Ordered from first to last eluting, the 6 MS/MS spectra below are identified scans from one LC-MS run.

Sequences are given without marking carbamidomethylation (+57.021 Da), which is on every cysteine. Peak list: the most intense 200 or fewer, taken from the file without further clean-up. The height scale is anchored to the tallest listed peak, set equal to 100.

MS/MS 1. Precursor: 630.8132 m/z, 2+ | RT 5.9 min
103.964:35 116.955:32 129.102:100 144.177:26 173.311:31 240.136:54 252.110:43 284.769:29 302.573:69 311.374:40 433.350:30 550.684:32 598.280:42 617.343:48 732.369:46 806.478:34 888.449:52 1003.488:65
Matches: {"EKDGVDTGGQVR": "90%"}
Identified fragments: 617.343: y6; 732.369: y7 +D; 888.449: y9 +GV; 1003.488: y10 +D; 240.136: b2-H2O

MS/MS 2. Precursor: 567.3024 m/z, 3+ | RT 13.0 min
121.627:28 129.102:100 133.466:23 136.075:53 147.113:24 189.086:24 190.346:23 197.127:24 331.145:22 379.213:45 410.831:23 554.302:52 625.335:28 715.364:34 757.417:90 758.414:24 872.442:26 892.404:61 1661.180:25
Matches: {"STVKGQNLDPEEVRK": "90%"}
Identified fragments: 147.113: y1 +K; 757.417: y6; 379.213: y6^2; 872.442: y7 +D; 189.086: b2 +ST; 715.364: b7; 129.102: y1-H2O; 758.414: y6+i

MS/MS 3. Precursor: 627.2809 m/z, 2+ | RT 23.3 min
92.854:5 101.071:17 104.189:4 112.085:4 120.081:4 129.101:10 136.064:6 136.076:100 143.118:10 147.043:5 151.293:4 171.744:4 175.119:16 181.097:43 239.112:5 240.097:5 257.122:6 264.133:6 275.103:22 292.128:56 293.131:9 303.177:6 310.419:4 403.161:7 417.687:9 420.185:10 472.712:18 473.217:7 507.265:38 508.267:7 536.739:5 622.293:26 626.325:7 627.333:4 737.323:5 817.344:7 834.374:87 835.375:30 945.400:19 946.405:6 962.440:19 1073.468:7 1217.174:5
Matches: {"YQQPDDGFQR": "99%"}
Identified fragments: 175.119: y1 +R; 303.177: y2 +Q; 507.265: y4 +GF; 622.293: y5 +D; 737.323: y6 +D; 834.374: y7 +P; 417.687: y7^2; 962.440: y8 +Q; 292.128: b2 +YQ; 420.185: b3 +Q; 817.344: y7-NH3; 945.400: y8-NH3; 472.712: y8-H2O^2; 1073.468: y9-NH3; 536.739: y9-H2O^2; 275.103: b2-NH3; 403.161: b3-NH3; 264.133: a2; 257.122: int(QQ); 101.071: Imm-Q; 112.085: Imm-R-NH3; 120.081: Imm-F; 136.076: Imm-Y; 293.131: b2+i; 473.217: y8-H2O^2+i; 508.267: y4+i; 835.375: y7+i; 946.405: y8-NH3+i

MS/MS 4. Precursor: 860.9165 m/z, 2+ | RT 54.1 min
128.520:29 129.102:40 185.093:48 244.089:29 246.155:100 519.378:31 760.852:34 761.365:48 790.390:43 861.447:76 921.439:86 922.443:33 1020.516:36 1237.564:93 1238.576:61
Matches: {"ISPSVGCVMTGSIADAR": "90%"}
Identified fragments: 246.155: y2 +AR; 790.390: y8; 921.439: y9 +M; 1020.516: y10 +V; 1237.564: y12 +GC; 760.852: y15^2 +PSV; 185.093: int(SP); 922.443: y9+i; 1238.576: y12+i

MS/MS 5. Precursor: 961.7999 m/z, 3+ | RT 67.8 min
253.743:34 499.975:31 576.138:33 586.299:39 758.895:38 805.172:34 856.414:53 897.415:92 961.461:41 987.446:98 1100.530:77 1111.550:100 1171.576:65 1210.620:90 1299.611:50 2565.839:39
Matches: {"RVDNLEEMLAQCDVVTINCPLHEK": "90%"}
Identified fragments: 897.415: y7; 1111.550: y9 +TI; 1210.620: y10 +V; 856.414: b7; 987.446: b8 +M; 1100.530: b9 +L; 1171.576: b10 +A; 586.299: b10^2; 1299.611: b11 +Q

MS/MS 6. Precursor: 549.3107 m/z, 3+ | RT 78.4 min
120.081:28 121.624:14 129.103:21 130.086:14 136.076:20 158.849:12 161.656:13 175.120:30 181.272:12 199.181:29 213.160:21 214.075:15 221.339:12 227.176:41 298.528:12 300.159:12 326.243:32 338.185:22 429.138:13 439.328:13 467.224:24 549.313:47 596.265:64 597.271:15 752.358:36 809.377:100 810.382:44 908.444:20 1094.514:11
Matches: {"ILVLLGEVGGVEEYR": "99%"}
Identified fragments: 175.120: y1 +R; 338.185: y2 +Y; 467.224: y3 +E; 596.265: y4 +E; 752.358: y6 +GV; 809.377: y7 +G; 908.444: y8 +V; 1094.514: y10 +GE; 227.176: b2 +IL; 326.243: b3 +V; 439.328: b4 +L; 199.181: a2; 549.313: parent^3; 213.160: int(LV); 136.076: Imm-Y; 597.271: y4+i; 810.382: y7+i

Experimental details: Species sampled: Aspergillus brasiliensis CBS 101740. Conditions of this sample: strain: CBS 101740; material: conidia; treatment: pulsed light; dose: 1.24 J/cm2. The proteins had been digested by trypsin. Analysis was carried out on Q Exactive HF.